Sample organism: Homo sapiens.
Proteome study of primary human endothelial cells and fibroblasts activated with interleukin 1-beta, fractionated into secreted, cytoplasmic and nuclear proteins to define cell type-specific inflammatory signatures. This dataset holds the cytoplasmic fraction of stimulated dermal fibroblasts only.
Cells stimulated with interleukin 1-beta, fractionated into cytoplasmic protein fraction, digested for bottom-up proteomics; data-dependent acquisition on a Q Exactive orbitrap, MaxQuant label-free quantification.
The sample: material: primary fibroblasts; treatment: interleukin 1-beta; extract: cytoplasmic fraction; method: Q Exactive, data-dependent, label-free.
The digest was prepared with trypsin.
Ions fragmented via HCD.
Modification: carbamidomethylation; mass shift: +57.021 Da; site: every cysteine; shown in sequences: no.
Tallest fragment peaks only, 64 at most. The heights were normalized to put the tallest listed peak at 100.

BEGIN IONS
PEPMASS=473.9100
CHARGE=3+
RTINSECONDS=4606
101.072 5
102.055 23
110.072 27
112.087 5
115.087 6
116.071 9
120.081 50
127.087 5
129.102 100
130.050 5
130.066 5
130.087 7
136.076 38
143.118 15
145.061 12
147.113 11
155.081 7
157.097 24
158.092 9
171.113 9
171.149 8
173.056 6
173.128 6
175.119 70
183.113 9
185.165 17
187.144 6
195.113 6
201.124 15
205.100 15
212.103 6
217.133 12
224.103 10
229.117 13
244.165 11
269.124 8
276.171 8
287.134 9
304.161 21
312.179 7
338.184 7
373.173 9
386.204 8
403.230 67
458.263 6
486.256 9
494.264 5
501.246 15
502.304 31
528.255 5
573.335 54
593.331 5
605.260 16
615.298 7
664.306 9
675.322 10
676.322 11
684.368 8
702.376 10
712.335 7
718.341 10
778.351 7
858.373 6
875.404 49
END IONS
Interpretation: TMKEDLEAVVER
How sure: near certain
Molecular formula: C59H102N16O22S | Calculated monoisotopic mass: 1418.7075 Da | Bonds covered: 7 of 11 | Order not fixed by the main ion series: T1-D5
Assignments: immonium E at 102.055; immonium R-NH3 at 112.087; y(1)-NH3 at 158.092; y(1) at 175.119; a(2) at 205.100; y(2)-NH3 at 287.134; y(2) at 304.161; internal KED at 373.173; y(3)-NH3 at 386.204; y(3) at 403.230; internal KEDL at 486.256; y(4) at 502.304; y(5) at 573.335; b(5) at 605.260; y(6)-H2O at 684.368; y(6) at 702.376; b(6) at 718.341